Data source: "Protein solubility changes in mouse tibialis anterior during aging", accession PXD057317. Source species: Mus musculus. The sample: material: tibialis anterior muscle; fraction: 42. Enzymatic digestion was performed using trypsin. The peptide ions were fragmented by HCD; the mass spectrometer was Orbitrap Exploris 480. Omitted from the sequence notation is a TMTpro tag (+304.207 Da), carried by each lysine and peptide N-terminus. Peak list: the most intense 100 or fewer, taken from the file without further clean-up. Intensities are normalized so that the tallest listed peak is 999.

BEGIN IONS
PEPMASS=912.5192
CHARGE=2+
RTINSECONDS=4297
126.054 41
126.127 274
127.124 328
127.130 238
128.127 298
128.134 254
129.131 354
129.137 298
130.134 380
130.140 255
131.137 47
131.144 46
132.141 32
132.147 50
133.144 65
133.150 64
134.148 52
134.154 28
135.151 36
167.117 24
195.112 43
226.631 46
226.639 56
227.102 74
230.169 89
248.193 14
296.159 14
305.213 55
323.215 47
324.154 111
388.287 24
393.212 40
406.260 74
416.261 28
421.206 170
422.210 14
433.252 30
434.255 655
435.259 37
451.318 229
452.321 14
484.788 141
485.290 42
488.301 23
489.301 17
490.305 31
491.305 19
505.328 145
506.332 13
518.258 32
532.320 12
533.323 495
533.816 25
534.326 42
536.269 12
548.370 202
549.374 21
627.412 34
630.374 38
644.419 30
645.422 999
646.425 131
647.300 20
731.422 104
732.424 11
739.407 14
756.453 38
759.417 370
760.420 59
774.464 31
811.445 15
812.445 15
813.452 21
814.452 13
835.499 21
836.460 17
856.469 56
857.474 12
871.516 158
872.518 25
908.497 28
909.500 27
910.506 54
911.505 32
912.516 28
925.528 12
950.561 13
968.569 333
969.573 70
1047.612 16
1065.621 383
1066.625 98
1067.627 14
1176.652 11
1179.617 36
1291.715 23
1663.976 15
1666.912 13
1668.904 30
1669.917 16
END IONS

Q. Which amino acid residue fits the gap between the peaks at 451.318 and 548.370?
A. Spacing 97.052 -> proline (P), residue mass 97.053.

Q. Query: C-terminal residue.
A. Lysine, symbol K.

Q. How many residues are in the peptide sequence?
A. 11 residues.

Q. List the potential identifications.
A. EVPEPPPEPPK
Confidence: 99%
Not ruled out: none in contention

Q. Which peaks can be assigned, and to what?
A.
y3+	645.422
b1+	434.255
b2+	533.323
y7+	1065.621
reporter	130.134
b4+	759.417
reporter	129.131
y6+	968.569
reporter	127.124
reporter	129.137
reporter	128.127
reporter	126.127
reporter	130.140
reporter	128.134
reporter	127.130
y1+	451.318
y2+	548.370
int(PEPP)	421.206
y5+	871.516
a2+	505.328
y6++	484.788
y3+ isotope	646.425
int(PEP)	324.154
a4+	731.422
y7+ isotope	1066.625
a1+	406.260
int(PE)	227.102
y6+ isotope	969.573
reporter	133.144
reporter	133.150
b4+ isotope	760.420
b5+	856.469
intact tag	305.213
reporter	134.148
reporter	132.147
reporter	131.137
reporter	131.144
int(PP)	195.112
b2+ isotope	534.326
y6++ isotope	485.290
b3+	630.374
y4-H2O+	756.453
b1+ isotope	435.259
b8+	1179.617
reporter	135.151
y3-H2O+	627.412
reporter	132.141
int(PEPPP)	518.258
y4+	774.464
parent++	912.516
reporter	134.154
y5+ isotope	872.518
int(PP-CO)	167.117
y9+	1291.715
y2+ isotope	549.374
int(PEPPPE)	647.300
y7-H2O+	1047.612
int(PEPP) isotope	422.210
y1+ isotope	452.321
y7+ 2nd isotope	1067.627
a2+ isotope	506.332
y6-H2O+	950.561
b5+ isotope	857.474
a4+ isotope	732.424
y8-H2O+	1176.652

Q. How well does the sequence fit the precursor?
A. Taking 912.5236 as the calculated m/z, the error equals -4.8 ppm.